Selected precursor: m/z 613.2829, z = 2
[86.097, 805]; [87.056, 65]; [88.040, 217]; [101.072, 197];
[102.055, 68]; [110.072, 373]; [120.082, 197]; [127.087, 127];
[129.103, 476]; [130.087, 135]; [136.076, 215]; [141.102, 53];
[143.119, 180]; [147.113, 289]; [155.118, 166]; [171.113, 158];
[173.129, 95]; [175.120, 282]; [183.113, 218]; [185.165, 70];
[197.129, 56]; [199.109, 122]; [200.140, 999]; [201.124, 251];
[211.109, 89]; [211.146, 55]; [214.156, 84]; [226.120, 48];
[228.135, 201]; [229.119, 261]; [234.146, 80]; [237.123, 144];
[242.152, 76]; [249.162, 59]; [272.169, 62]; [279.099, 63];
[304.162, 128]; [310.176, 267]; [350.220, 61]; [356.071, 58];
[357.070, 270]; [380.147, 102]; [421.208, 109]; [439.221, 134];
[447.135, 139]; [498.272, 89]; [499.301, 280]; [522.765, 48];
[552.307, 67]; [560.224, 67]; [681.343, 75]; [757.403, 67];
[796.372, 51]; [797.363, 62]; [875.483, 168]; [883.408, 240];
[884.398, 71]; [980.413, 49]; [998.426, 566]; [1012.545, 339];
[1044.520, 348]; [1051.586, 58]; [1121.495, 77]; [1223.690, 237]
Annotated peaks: immonium L/I (86.097); a1 (87.056); immonium D (88.040); immonium E (102.055); y1-H2O (129.103); y1-NH3 (130.087); immonium Y (136.076); y1 (147.113); a2 (200.140); b2-NH3 (211.109); b2 (228.135); y2 (310.176); y3-H2O (421.208); y3 (439.221); internal-DSDE (447.135); y4 (552.307); y5 (681.343); y6 (796.372); y7 (883.408); y8-H2O (980.413); y8 (998.426)
Sequence: NLDSDEIEYK
Confidence: 0.99
Also possible: none close
Calculated monoisotopic mass: 1224.5510 Da
Error: +0.2 ppm
Intensity explained: 47%
Bonds covered: 8 of 9
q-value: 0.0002
Measured neutral mass: 1224.551 Da
Stretches of unproven order: N1-L2

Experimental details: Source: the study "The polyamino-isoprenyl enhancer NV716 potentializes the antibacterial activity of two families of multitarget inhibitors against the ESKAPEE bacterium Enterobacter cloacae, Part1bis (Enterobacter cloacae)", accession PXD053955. The biological source of the sample is Enterobacter cloacae. The sample: strain: ATCC 23355; material: cell lysate; extract: streptavidin enrichment of click-labelled proteins. Proteins were cut into peptides with trypsin. Acquisition instrument: Q Exactive Plus. Charge deconvolution was applied to those fragments whose charge was readable.